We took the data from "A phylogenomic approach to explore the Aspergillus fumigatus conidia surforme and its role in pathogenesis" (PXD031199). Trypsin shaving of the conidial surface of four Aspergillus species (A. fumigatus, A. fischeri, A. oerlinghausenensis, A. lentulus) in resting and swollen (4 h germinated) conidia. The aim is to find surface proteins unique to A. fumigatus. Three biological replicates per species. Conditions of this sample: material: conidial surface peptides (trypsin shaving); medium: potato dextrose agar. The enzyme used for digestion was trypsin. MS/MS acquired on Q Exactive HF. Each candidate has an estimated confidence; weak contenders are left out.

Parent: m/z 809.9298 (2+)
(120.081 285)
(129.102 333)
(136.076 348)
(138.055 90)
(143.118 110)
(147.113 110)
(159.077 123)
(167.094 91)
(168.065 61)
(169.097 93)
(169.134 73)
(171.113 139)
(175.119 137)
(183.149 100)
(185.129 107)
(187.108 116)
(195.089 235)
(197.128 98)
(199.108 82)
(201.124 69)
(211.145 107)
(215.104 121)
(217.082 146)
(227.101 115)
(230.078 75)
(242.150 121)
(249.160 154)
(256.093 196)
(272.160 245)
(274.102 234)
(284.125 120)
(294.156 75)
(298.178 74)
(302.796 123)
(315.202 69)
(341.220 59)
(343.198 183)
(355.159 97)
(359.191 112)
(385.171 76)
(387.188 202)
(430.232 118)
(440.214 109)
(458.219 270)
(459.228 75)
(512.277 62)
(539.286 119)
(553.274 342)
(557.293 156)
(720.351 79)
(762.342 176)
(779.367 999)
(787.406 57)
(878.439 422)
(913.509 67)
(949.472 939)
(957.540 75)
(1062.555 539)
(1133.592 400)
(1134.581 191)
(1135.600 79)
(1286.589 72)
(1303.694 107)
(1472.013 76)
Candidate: VDTGIAIAVPEGTYGR
Assignment confidence: low
Not ruled out: VDTGLAIAVPEGTYGR (low)
I/L variants: identical fragment masses.
Measured neutral mass: 1617.845 Da
What each peak is for the leading candidate: 136.076 is imm(Y), 143.118 is GI-CO internal, 159.077 is TG internal, 169.134 is VP-CO internal, 171.113 is GI internal, 175.119 is y1, 185.129 is IA internal, 187.108 is a2, 197.128 is VP internal, 199.108 is PE-CO internal, 215.104 is b2, 217.082 is DT internal, 227.101 is PE internal, 242.150 is GIA internal, 256.093 is DTG-H2O internal, 272.160 is TGI internal, 274.102 is DTG internal, 284.125 is PEG internal, 343.198 is TGIA internal, 355.159 is b4-H2O, 385.171 is PEGT internal, 387.188 is DTGI internal, 539.286 is b6-H2O, 553.274 is y5, 557.293 is b6, 762.342 is y7-NH3, 779.367 is y7, 878.439 is y8, 949.472 is y9, 1062.555 is y10, 1133.592 is y11, 1303.694 is y13